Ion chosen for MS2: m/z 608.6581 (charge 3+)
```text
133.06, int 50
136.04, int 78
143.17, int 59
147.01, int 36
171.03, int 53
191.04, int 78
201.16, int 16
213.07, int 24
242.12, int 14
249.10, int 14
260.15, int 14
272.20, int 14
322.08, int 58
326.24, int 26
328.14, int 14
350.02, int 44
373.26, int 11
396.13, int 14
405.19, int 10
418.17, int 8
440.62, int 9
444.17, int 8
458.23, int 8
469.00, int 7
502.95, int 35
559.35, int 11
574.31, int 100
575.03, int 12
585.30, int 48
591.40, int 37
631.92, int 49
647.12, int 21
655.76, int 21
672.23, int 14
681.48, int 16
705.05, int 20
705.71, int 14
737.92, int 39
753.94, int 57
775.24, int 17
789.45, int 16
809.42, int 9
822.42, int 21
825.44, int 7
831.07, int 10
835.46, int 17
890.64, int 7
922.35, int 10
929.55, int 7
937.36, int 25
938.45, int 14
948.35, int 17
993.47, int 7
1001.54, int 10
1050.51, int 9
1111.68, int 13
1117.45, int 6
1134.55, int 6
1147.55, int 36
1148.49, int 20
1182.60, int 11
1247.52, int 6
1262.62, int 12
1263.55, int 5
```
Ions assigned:
136.04 → imm Y
147.01 → y1
242.12 → y2-H2O
260.15 → y2
322.08 → a2
350.02 → b2
444.17 → b7++
469.00 → y8++
574.31 → y10++
631.92 → y11++
672.23 → y12-H2O++
681.48 → y12++
737.92 → y13++
822.42 → y7
831.07 → y14++
937.36 → y8
938.45 → y8 13C
1050.51 → y9
1147.55 → y10
1148.49 → y10 13C
1262.62 → y11
1263.55 → y11 13C
Proposed sequence: YWLVDPLDGTKEFIK 99%
Modifications: none
Precursor error: +1.1 ppm
Bond coverage: 10 of 14

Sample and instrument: For digestion, trypsin was used. MS2 spectra: HCD, acquired on Orbitrap Fusion. The fragment scans are low resolution (about ±0.5 m/z).